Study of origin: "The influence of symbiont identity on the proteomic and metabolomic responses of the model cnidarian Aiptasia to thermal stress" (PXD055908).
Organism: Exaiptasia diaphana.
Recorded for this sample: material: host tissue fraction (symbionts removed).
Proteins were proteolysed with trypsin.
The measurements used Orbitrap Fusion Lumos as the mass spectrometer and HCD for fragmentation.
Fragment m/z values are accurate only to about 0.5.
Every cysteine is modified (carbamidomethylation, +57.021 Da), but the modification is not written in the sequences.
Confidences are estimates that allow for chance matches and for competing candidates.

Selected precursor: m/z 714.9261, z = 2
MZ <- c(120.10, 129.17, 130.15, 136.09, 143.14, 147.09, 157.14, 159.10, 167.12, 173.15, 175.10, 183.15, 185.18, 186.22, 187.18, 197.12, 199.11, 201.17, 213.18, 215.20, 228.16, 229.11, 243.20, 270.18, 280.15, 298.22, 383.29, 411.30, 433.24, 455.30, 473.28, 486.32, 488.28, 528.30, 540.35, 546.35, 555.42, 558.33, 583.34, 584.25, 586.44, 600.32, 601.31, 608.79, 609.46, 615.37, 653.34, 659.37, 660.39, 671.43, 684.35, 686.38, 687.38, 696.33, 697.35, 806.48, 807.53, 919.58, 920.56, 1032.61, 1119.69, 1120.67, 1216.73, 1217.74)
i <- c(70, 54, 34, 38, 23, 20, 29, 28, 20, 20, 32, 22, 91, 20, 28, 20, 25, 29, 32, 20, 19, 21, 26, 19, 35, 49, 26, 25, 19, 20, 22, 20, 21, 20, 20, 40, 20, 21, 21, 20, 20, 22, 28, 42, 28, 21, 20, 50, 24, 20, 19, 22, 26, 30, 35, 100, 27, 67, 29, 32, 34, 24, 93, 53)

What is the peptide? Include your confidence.
IVPSLLFILEER
Probability: 0.99
Lower-ranked matches: n/a

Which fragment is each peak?
y1: 175.10
y3: 433.24
y4: 546.35
y5: 659.37
y6: 806.48
y7: 919.58
y8: 1032.61
y9: 1119.69
y10: 1216.73
y10^2: 608.79
b2: 213.18
y1-H2O: 157.14
y4-H2O: 528.30
a2: 185.18
imm. F: 120.10
y5 13C: 660.39
y6 13C: 807.53
y7 13C: 920.56
y9 13C: 1120.67
y10 13C: 1217.74

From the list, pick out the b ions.
b2.

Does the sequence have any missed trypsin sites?
Zero.

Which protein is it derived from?
EFR3-like protein (A0A913XYM0), residues 198 to 209.

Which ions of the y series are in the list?
y1, y3, y4, y5, y6, y7, y8, y9 and y10.